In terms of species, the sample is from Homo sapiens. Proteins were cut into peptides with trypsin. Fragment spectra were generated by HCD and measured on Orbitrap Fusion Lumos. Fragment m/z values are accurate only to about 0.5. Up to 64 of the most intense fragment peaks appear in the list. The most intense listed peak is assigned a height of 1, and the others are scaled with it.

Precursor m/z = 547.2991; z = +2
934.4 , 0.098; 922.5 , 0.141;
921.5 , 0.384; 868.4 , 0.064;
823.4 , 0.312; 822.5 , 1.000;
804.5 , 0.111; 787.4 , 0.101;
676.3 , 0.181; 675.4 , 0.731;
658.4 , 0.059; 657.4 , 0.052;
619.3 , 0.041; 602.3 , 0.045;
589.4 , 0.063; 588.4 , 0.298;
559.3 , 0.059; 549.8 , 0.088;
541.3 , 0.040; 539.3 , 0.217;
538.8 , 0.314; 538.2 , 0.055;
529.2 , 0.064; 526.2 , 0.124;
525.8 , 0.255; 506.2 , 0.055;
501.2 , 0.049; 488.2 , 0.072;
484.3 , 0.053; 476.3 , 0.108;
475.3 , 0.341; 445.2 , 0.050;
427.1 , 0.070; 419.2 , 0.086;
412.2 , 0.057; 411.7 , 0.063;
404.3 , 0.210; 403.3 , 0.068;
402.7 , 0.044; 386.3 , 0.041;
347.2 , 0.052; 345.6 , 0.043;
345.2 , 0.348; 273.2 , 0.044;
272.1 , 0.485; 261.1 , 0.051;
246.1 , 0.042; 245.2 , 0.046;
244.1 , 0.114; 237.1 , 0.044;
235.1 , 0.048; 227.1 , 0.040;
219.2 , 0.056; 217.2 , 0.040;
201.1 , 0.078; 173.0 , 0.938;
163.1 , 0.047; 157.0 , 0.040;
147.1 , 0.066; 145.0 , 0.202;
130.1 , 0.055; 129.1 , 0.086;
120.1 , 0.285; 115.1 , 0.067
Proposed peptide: [Carbamyl]-EVFSIAGTVK (confidence 0.90)
Chemical formula: C49H80N12O16
Theoretical neutral mass: 1092.5815 Da
Precursor error: +1.9 ppm
Explained intensity: 74%
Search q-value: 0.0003
Organism: Homo sapiens
Precursor neutral mass: 1092.584 Da
Residues whose order the peaks leave open: T8-V9
Peak annotations:
imm F: 120.1
y1-18: 129.1
a1: 145.0
y1: 147.1
b1: 173.0
a2: 244.1
b2: 272.1
y3: 347.2
y4-18: 386.3
y4: 404.3
y8^2+: 411.7
b3: 419.2
y5: 475.3
y5 iso1: 476.3
b4-18: 488.2
b4: 506.2
p-18^2+: 538.8
p-17^2+: 539.3
y6: 588.4
y6 iso1: 589.4
b5: 619.3
y7-18: 657.4
y7-17: 658.4
y7: 675.4
y7 iso1: 676.3
y8-18: 804.5
y8: 822.5
y8 iso1: 823.4
y9: 921.5
y9 iso1: 922.5